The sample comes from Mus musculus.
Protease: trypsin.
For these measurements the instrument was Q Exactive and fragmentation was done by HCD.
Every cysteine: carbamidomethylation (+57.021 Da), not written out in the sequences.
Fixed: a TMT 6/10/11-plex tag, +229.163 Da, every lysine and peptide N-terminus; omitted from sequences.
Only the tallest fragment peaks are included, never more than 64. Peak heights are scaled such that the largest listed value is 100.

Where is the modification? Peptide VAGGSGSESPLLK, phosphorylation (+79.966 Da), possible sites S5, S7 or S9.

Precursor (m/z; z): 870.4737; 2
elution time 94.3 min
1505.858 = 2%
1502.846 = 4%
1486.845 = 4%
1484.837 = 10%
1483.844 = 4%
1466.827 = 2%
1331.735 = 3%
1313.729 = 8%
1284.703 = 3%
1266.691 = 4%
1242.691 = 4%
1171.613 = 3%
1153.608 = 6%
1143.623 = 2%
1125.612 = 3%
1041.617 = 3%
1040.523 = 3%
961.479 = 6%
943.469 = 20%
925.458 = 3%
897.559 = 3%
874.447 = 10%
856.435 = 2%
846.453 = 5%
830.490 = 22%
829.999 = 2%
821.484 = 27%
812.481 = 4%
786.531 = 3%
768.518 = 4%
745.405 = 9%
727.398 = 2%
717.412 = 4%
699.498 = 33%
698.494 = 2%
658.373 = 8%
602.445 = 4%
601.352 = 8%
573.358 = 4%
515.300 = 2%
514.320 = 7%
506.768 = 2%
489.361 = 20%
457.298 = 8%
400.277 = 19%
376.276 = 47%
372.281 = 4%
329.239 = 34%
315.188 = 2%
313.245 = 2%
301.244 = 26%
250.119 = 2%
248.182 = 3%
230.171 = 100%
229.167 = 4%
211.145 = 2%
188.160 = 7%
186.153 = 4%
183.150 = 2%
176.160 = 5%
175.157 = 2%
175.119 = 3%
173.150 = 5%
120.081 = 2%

Localized to S9: VAGGSGSES[Phospho]PLLK. Checked against b7 at 745.405 and b8 at 874.447: S9 fits, no fit for S7. The evidence from b5 at 601.352, b7 at 745.405 and b8 at 874.447 fits S9 and not S5.

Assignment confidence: secure, 99%
Ions assigned: 376.28 (y1), 489.36 (y2), 602.45 (y3), 699.50 (y4), 329.24 (b1), 400.28 (b2), 457.30 (b3), 514.32 (b4), 601.35 (b5), 658.37 (b6), 745.41 (b7), 874.45 (b8), 768.52 (y5-H3PO4), 897.56 (y6-H3PO4), 1041.62 (y8-H3PO4), 1242.69 (y11-H3PO4), 1313.73 (y12-H3PO4), 727.40 (b7-H2O), 856.44 (b8-H2O), 943.47 (b9-H3PO4), 1040.52 (b10-H3PO4), 1153.61 (b11-H3PO4), 1266.69 (b12-H3PO4), 301.24 (a1), 372.28 (a2), 573.36 (a5), 717.41 (a7), 846.45 (a8), 821.48 (prec-H3PO4++), 183.15 (PL-CO internal), 211.15 (PL internal), 230.17 (intact tag)